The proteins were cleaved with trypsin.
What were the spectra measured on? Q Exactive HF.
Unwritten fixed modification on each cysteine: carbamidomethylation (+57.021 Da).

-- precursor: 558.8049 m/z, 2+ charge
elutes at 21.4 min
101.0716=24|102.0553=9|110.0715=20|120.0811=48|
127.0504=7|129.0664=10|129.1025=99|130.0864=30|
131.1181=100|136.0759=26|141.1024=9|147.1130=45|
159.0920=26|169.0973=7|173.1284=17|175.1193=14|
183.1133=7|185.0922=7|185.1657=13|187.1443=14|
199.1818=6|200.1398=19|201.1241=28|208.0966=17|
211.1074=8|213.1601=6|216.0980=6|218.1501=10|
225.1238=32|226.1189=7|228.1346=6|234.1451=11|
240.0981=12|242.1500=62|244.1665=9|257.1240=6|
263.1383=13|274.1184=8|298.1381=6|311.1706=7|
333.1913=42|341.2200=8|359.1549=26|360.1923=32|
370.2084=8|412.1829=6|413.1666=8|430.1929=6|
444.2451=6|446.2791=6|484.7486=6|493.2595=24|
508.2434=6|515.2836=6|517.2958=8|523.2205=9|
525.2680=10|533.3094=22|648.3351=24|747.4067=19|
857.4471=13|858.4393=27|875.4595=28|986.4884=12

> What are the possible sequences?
{"LQQVDSLWK": "99%"}

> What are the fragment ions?
147.1130: y1+, 333.1913: y2+, 446.2791: y3+, 533.3094: y4+, 648.3351: y5+, 747.4067: y6+, 875.4595: y7+, 242.1500: b2+, 370.2084: b3+, 129.1025: y1-H2O+, 130.0864: y1-NH3+, 857.4471: y7-H2O+, 858.4393: y7-NH3+, 986.4884: y8-NH3+, 493.2595: y8-H2O++, 225.1238: b2-NH3+, 430.1929: QVDS internal, 101.0716: imm Q, 159.0920: imm W

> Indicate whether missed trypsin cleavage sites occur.
There are none.

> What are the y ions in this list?
y1, y2, y3, y4, y5, y6 and y7.